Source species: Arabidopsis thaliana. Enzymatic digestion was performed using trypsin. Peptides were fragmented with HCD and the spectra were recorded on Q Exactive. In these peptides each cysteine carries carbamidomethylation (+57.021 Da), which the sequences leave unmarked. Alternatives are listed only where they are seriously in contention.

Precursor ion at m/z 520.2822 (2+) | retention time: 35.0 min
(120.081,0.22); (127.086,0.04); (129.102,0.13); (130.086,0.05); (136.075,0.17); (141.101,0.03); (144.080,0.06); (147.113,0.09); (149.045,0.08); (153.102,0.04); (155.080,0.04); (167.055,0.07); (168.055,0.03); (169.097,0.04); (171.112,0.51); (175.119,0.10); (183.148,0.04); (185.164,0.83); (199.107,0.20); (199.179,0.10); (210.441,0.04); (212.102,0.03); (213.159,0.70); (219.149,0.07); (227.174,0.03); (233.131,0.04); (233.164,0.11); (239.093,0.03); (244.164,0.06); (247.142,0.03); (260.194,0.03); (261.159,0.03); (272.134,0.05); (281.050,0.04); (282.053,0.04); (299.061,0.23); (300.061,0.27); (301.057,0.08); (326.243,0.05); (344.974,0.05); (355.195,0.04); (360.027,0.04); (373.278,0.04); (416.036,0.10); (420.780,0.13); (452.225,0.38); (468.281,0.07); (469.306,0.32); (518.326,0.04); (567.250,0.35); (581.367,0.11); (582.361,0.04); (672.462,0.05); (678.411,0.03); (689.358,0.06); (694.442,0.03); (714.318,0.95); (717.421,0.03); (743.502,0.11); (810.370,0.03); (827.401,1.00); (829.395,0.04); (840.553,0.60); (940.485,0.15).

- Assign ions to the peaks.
  175.119 is y1, 452.225 is y3, 567.250 is y4, 714.318 is y5, 827.401 is y6, 940.485 is y7, 213.159 is b2, 326.243 is b3, 272.134 is y2-NH3, 810.370 is y6-NH3, 185.164 is a2, 199.179 is int. LI-CO, 227.174 is int. LI, 233.164 is int. IF-CO, 261.159 is int. IF, 120.081 is imm F, 136.075 is imm Y

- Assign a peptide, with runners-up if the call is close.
  1) VLIFDYNR: 0.99
Probable co-eluting peptide: TPPASVLLLK (2+), giving 147.113 is y1, 199.107 is b2, 260.194 is y2, 373.278 is y3, 672.462 is y6, 743.502 is y7, 840.553 is y8